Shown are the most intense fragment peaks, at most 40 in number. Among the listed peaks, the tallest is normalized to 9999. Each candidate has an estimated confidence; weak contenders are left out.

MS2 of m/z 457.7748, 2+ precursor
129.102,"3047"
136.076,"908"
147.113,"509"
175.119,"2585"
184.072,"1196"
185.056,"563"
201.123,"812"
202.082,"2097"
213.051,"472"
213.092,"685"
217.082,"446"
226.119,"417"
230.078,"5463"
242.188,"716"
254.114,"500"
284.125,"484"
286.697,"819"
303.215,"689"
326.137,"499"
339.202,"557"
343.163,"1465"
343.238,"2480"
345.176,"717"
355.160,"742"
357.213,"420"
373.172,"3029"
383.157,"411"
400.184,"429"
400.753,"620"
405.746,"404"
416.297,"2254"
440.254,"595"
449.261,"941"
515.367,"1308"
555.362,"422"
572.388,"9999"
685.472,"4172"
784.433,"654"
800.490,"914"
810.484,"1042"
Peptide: NDLGVLKR 0.99
Modified residues: none
Monoisotopic mass: 913.5345 Da
Backbone bonds with an ion: 7 of 7
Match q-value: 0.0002
Protein: Protein ISD11 (ISD11, Q6Q560)
Taxon: Saccharomyces cerevisiae
Measured neutral mass: 913.535 Da
Residues whose order the peaks leave open: none
Peak assignments:
y1 175.119
a2 202.082
b2-NH3 213.051
b2 230.078
internal LK 242.188
y5²⁺ 286.697
y2 303.215
b3-NH3 326.137
b3 343.163
y6²⁺ 343.238
b4-NH3 383.157
b4 400.184
y7²⁺ 400.753
y3 416.297
p-NH3²⁺ 449.261
y4 515.367
y5-NH3 555.362
y5 572.388
y6 685.472
y7 800.490

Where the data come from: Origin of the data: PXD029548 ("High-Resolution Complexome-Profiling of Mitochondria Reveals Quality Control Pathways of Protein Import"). The biological source of the sample is Saccharomyces cerevisiae. Sample conditions: material: isolated mitochondria; extract: digitonin-solubilised protein complexes, blue native gel slice; fraction: gel slice 113. Proteins were cut into peptides with trypsin. The measurements were made on Orbitrap Exploris 480.